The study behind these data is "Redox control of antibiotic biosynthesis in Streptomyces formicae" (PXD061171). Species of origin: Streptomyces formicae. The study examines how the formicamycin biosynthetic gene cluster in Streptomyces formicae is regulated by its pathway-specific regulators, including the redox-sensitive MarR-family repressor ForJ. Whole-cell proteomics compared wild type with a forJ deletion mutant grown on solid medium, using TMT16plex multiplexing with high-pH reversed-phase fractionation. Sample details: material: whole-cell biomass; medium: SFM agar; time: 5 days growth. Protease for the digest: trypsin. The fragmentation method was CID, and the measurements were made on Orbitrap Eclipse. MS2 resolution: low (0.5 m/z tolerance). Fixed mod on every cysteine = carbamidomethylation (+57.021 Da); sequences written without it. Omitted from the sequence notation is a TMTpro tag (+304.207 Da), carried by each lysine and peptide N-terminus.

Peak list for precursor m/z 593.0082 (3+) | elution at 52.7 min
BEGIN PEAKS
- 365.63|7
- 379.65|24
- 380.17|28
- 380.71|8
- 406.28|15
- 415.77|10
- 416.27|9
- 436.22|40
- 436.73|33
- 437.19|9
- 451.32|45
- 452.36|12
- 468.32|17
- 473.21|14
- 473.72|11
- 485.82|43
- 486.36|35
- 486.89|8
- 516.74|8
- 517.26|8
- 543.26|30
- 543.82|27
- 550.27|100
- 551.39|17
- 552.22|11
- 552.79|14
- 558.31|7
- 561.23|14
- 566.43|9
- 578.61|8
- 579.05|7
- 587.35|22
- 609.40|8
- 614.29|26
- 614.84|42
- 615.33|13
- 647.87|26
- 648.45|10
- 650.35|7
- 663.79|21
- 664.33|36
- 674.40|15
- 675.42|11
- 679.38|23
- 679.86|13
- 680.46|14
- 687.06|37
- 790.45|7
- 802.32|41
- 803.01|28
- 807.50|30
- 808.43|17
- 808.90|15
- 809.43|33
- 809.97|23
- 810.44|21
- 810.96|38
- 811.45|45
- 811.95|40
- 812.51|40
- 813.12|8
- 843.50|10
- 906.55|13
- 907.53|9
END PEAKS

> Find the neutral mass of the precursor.
M = (m/z − 1.00728) × 3 = 1776.003 Da.

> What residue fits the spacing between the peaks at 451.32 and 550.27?
For a gap of 98.95, the match is valine (V), with residue mass 99.07.

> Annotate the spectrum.
y1+ at 451.32; y2+ at 550.27; y4+ at 807.50; y5+ at 906.55; y7++ at 579.05; b5++ at 379.65; b6++ at 436.22; b7++ at 485.82; b9++ at 614.29; b10++ at 664.33; y4-NH3+ at 790.45; y3+ or y10++ at 679.38; y1+ 13C at 452.36; y2+ 13C at 551.39; y4+ 13C at 808.43; y5+ 13C at 907.53

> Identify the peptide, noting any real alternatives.
DSGGHLVQEVK (99%)

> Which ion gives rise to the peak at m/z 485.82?
The signal at m/z 485.82 is annotated b7++: the first 7 residues (DSGGHLV), charge 2+.

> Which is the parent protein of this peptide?
Putative ABC transporter ATP-binding protein (KY5_7779, A0A291QMP8), residues 183 to 193.

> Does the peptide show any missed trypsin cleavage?
The peptide contains none.

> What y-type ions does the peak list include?
y1, y2, y4, y5 and y7.